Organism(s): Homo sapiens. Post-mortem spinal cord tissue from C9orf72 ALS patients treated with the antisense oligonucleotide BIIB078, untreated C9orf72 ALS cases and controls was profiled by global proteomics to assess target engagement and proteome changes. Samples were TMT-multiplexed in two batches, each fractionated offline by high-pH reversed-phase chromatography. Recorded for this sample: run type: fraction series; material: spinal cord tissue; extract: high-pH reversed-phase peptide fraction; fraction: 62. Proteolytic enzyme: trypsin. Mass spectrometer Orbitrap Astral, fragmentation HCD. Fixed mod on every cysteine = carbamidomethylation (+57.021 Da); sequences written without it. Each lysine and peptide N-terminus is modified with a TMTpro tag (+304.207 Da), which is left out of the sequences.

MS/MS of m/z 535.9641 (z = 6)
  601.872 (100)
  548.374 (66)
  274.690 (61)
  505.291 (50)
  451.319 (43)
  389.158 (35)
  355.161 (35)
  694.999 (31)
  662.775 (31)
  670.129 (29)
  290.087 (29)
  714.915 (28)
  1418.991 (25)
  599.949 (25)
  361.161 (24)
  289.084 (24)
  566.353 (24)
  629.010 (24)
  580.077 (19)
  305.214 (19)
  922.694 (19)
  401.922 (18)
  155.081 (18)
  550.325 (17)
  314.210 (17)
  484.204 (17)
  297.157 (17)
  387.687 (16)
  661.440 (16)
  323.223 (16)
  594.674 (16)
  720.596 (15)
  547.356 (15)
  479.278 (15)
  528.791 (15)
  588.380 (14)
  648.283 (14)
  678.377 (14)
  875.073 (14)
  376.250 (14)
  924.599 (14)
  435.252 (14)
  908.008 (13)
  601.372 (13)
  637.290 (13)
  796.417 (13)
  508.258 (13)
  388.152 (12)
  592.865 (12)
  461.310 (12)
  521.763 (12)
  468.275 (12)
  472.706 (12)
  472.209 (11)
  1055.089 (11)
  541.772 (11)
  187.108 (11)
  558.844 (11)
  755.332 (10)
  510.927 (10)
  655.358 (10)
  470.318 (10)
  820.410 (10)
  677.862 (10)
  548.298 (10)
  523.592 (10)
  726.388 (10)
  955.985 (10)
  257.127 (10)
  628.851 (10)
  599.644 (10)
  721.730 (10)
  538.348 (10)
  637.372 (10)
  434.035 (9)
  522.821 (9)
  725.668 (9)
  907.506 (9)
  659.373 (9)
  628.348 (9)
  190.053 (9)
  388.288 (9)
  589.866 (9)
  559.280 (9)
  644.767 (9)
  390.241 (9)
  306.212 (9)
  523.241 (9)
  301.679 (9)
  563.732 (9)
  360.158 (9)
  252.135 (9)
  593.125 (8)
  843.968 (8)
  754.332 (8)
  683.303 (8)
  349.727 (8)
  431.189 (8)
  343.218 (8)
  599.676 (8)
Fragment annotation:
  451.319 y1 +K
  548.374 y2 +P
  274.690 y2 2+
  628.348 y11 2+
  376.250 b1 +A
  505.291 b2 +E
  566.353 b5 2+ +PPK
  601.872 b6 2+ +A
  714.915 b8 2+ +PE
  907.506 b11 2+ +QEQ
  655.358 y12-NH3 2+
  592.865 b6-H2O 2+
  252.135 int. PGP
  297.157 int. AAPG
  355.161 int. PEQ
  484.204 int. PEQE
  683.303 int. PEQEQA
  305.214 intact tag
  628.851 y11 2+ isotope
  908.008 b11 2+ isotope
Possible peptides: {"AEPPKAPEQEQAAPGPAAGGEAPK": "very likely"}
PTMs: only the fixed ones; Calculated mass: 3209.7502 Da; Matched intensity: 34%; Backbone bonds with an ion: 9 of 23; Order not shown by the fragments: P3-K5, P7-E8, Q9-Q11, P14-A22